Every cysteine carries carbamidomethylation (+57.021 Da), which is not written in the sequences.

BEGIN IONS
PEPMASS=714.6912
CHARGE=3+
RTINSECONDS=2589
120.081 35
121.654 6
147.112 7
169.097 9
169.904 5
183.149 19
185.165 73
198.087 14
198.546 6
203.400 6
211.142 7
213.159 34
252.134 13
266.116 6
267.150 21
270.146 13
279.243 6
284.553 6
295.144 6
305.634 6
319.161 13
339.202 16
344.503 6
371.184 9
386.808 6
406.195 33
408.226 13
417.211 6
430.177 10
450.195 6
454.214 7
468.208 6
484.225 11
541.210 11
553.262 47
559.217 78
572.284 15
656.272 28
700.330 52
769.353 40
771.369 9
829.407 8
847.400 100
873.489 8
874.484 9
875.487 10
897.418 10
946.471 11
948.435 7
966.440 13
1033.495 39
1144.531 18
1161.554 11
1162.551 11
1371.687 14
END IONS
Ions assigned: 147.112 (y1); 319.161 (y3); 406.195 (y4); 553.262 (y5); 700.330 (y6); 847.400 (y7); 946.471 (y8); 1033.495 (y9); 1161.554 (y10); 1371.687 (y12); 213.159 (b2); 771.369 (b7); 1144.531 (y10-NH3); 572.284 (y10-H2O 2+); 185.165 (a2); 169.097 (internal-PA); 183.149 (internal-PI-CO); 211.142 (internal-PI); 252.134 (internal-PAT-H2O); 267.150 (internal-FF-CO); 270.146 (internal-PAT); 295.144 (internal-FF); 339.202 (internal-PIQ); 430.177 (internal-PATC); 559.217 (internal-PATCE); 656.272 (internal-PATCEP); 120.081 (imm. F); 1162.551 (y10 isotope)
Proposed peptide: LVPATCEPIQSVFFFSGDK (high, 99%)
Molecular formula: C99H148N22O29S | Error: +0.7 ppm | Matched intensity: 75% | Bond coverage: 11 of 18 | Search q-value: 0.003 | Organism: Homo sapiens | Specificity: one end was not made by the enzyme | Stretches of unproven order: L1-V2, P3-E7, P8-I9, G17-D18

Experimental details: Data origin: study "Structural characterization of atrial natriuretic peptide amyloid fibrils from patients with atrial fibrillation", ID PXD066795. Organism: Homo sapiens. Recorded for this sample: material: atrial amyloid fibril water extract; clinical group: atrial fibrillation with isolated atrial amyloidosis; extract: water extract of fibrils, trypsin digest. The protease here was trypsin. Instrument and fragmentation method: Q Exactive HF, HCD.